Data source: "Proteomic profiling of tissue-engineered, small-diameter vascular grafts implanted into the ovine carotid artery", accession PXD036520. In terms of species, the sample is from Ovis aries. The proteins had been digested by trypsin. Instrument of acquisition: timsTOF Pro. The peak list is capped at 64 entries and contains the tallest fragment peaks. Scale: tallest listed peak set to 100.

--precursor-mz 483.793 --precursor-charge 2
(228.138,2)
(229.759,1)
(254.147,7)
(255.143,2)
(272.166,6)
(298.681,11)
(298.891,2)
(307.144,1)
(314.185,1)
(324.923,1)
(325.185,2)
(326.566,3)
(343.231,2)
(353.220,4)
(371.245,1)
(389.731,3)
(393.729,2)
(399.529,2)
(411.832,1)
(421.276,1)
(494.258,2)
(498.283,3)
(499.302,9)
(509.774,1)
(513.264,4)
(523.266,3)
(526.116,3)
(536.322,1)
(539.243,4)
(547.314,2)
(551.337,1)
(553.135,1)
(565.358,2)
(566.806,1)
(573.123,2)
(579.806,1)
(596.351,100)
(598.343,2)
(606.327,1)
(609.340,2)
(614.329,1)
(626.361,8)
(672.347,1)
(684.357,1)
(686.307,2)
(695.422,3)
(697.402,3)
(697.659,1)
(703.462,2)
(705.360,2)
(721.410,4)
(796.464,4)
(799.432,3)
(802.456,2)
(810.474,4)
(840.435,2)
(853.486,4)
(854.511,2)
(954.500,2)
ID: LGTVPQVPR
Probability correct: 99%
Modifications: none; Monoisotopic mass: 965.5658 Da; Explained intensity: 62%; Protein match: Heparan sulfate proteoglycan 2 (HSPG2, A0AC11E6S3); Observed mass: 965.571 Da
Fragment ions:
(228.138,2) internal QV
(229.759,1) ?
(254.147,7) b3-H2O
(255.143,2) y2-NH3
(272.166,6) b3
(298.681,11) y5^2+
(298.891,2) ?
(307.144,1) ?
(314.185,1) ?
(324.923,1) ?
(325.185,2) ?
(326.566,3) ?
(343.231,2) ?
(353.220,4) b4-H2O
(371.245,1) y3
(389.731,3) y7-H2O^2+
(393.729,2) ?
(399.529,2) ?
(411.832,1) ?
(421.276,1) ?
(494.258,2) ?
(498.283,3) ?
(499.302,9) y4
(509.774,1) ?
(513.264,4) ?
(523.266,3) ?
(526.116,3) ?
(536.322,1) ?
(539.243,4) ?
(547.314,2) ?
(551.337,1) ?
(553.135,1) ?
(565.358,2) ?
(566.806,1) ?
(573.123,2) ?
(579.806,1) ?
(596.351,100) b6
(598.343,2) ?
(606.327,1) ?
(609.340,2) ?
(614.329,1) ?
(626.361,8) ?
(672.347,1) ?
(684.357,1) ?
(686.307,2) ?
(695.422,3) b7
(697.402,3) ?
(697.659,1) ?
(703.462,2) ?
(705.360,2) ?
(721.410,4) ?
(796.464,4) y7
(799.432,3) ?
(802.456,2) ?
(810.474,4) ?
(840.435,2) ?
(853.486,4) y8
(854.511,2) ?
(954.500,2) ?